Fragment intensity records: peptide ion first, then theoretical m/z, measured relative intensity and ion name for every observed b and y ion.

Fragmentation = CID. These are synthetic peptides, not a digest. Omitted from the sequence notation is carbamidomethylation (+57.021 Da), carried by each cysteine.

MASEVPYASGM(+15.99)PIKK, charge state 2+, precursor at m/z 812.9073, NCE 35
290.117 10 b3
419.159 50 b4
485.345 30 y4
518.228 100 b5
554.297 70 y10++
603.831 50 y11++
615.281 10 b6
668.352 10 y12++
689.401 30 y6
711.869 80 y13++
747.387 20 y14++
776.433 80 y7
778.344 20 b7
847.471 40 y8
849.381 20 b8
936.413 10 b9
1010.534 20 y9
1107.587 999 y10
1140.470 30 b11
1206.655 50 y11
1350.607 20 b13

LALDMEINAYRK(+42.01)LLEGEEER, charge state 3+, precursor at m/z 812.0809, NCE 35
298.213 10 b3
304.162 60 y2
413.239 20 b4
431.201 20 y7++
433.204 80 y3
544.280 50 b5
562.247 180 y4
619.268 979 y5
645.829 20 b11++
650.846 50 y10++
673.323 50 b6
730.882 679 b12++
732.378 200 y11++
748.311 999 y6
767.897 20 y12++
786.407 50 b7
787.424 949 b13++
824.918 50 y13++
843.966 320 b14++
861.395 559 y7
881.460 120 y14++
900.450 50 b8
908.487 759 b15++
936.998 210 b16++
945.981 120 y15++
971.487 30 b9
974.479 40 y8
1001.519 170 b17++
1011.502 120 y16++
1066.041 30 b18++
1069.015 190 y17++
1125.557 270 y18++
1130.562 80 b19++
1134.550 30 b10
1144.584 30 y9
1161.076 10 y19++
1290.651 40 b11
1460.757 20 b12
1573.841 10 b13

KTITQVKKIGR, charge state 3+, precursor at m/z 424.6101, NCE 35
175.119 21 y1
237.163 42 y4++
301.211 21 y5++
345.224 83 y3
350.745 21 y6++
465.298 146 y8++
473.319 104 y4
521.840 312 y9++
549.356 21 b10++
572.340 999 b5
601.414 42 y5

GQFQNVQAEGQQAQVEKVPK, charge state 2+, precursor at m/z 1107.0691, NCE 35
333.156 20 b3
343.234 70 y3
461.214 50 b4
471.329 170 y4
575.257 40 b5
600.372 250 y5
606.341 30 y11++
670.862 30 y12++
674.326 220 b6
699.440 200 y6
706.381 30 y13++
770.410 30 y14++
802.384 100 b7
819.944 90 y15++
827.499 190 y7
873.421 130 b8
876.966 200 y16++
898.536 300 y8
935.956 10 b17++
940.995 160 y17++
985.490 719 b18++
1002.464 220 b9
1014.529 509 y18++
1026.594 240 y9
1034.016 40 b19++
1059.485 120 b10
1078.558 50 y19++
1154.653 100 y10
1187.544 110 b11
1211.674 999 y11
1315.603 100 b12
1340.717 440 y12
1386.640 100 b13
1411.754 669 y13
1514.698 90 b14
1539.812 579 y14
1613.767 140 b15
1638.881 230 y15
1742.809 130 b16
1752.924 100 y16
1870.904 110 b17
1969.973 430 b18

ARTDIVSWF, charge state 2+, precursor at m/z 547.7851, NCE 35
166.086 220 y1
228.146 20 b2
279.156 10 b5++
329.193 10 b3
352.166 519 y2
372.206 20 b7++
439.198 470 y3
444.220 60 b4
465.246 979 b8++
512.267 40 y8++
538.266 629 y4
557.304 220 b5
651.350 10 y5
656.373 999 b6
743.405 769 b7
867.425 20 y7
929.484 649 b8

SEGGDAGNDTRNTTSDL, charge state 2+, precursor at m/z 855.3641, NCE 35
334.161 30 y3
435.209 70 y4
446.152 90 b5
517.189 50 b6
536.256 50 y5
568.763 10 y10++
574.210 30 b7
587.740 10 b12++
597.273 20 y11++
632.792 30 y12++
638.263 50 b13++
650.299 70 y6
688.253 150 b8
688.787 50 b14++
690.305 10 y13++
718.816 40 y14++
732.303 90 b15++
747.327 350 y15++
789.817 999 b16++
803.280 180 b9
806.400 140 y7
811.848 30 y16++
904.328 40 b10
907.448 290 y8
1022.475 160 y9
1060.429 180 b11
1136.518 90 y10
1174.472 110 b12
1193.539 310 y11
1264.576 220 y12
1275.520 200 b13
1376.567 110 b14
1379.603 30 y13
1463.599 10 b15
1493.646 40 y15

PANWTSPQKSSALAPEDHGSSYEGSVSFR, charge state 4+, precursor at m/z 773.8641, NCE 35
283.140 50 b3
298.164 10 y5++
409.219 40 y3
469.219 60 b4
476.544 20 y13+++
508.288 40 y4
549.272 30 b10++
551.909 80 y15+++
559.759 30 y10++
570.267 50 b5
575.589 30 y16+++
588.270 20 y11++
592.788 40 b11++
595.320 60 y5
613.283 40 y17+++
628.307 120 b12++
636.962 40 y18+++
639.974 140 b18+++
652.341 120 y6
656.799 20 y12++
657.299 150 b6
658.982 70 b19+++
665.973 30 y19+++
684.849 80 b13++
687.992 100 b20+++
694.984 60 y20+++
714.313 130 y13++
717.003 180 b21+++
720.367 240 b14++
737.682 140 y21+++
781.384 80 y7
812.719 170 y23+++
814.372 80 b23+++
827.361 999 y15++
833.415 100 b16++
841.730 260 y24+++
862.879 509 y16++
875.412 390 y25+++
882.410 130 b8
890.929 70 b17++
895.412 40 b26+++
919.421 410 y17++
924.423 40 b27+++
937.439 240 y26+++
944.447 60 y8
954.940 260 y18++
959.458 40 b18++
973.446 30 b28+++
975.453 779 y27+++
998.456 260 y19++
1010.505 50 b9
1031.479 70 y9
1041.972 190 y20++
1075.001 30 b21++
1097.537 10 b10
1106.019 60 y21++
1118.511 40 y10
1175.533 70 y11
1184.569 10 b11
1218.575 30 y23++
1221.054 10 b23++
1249.565 10 b24++
1293.081 10 b25++
1312.592 10 y12
1439.728 10 b14

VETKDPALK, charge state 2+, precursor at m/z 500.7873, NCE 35
147.113 30 y1
229.118 110 b2
260.197 50 y2
272.160 20 y5++
330.166 50 b3
331.234 10 y3
371.193 20 b7++
386.732 509 y7++
428.287 999 y4
451.253 80 y8++
458.261 110 b4
543.314 130 y5
573.288 839 b5
670.341 10 b6
671.409 70 y6
741.378 50 b7
772.456 420 y7
854.462 130 b8
901.499 20 y8

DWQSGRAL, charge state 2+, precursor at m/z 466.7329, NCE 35
203.139 60 y2
302.114 669 b2
316.180 110 y6++
359.240 40 y3
365.667 20 b6++
401.186 120 b7++
409.219 70 y7++
416.262 340 y4
430.172 270 b3
503.294 989 y5
517.204 190 b4
631.352 999 y6
730.327 110 b6
801.364 90 b7

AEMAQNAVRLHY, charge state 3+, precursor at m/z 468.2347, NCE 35
201.087 100 b2
332.127 10 b3
436.741 20 y7++
500.770 30 y8++
536.288 210 y9++
601.809 999 y10++
666.330 30 y11++

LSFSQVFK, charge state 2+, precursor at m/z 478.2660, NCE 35
147.113 40 y1
201.123 290 b2
294.181 110 y2
348.192 20 b3
378.208 190 y6++
393.250 80 y3
421.724 60 y7++
435.224 30 b4
521.308 60 y4
563.282 20 b5
608.340 240 y5
662.351 50 b6
755.409 999 y6
809.419 70 b7
842.441 210 y7

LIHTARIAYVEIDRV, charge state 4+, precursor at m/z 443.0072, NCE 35
195.111 20 y3++
227.175 30 b2
251.653 200 y4++
274.187 40 y2
292.852 20 b8+++
316.174 50 y5++
347.206 30 b9+++
364.234 30 b3
365.708 80 y6++
380.229 110 b10+++
389.214 340 y3
403.256 10 b7++
411.903 30 y10+++
423.243 320 b11+++
460.938 40 b12+++
502.298 609 y4
514.951 40 y13+++
520.306 619 b9++
551.314 60 b14+++
552.646 20 y14+++
569.840 999 b10++
631.341 140 y5
634.362 899 b11++
730.409 70 y6
876.541 20 b8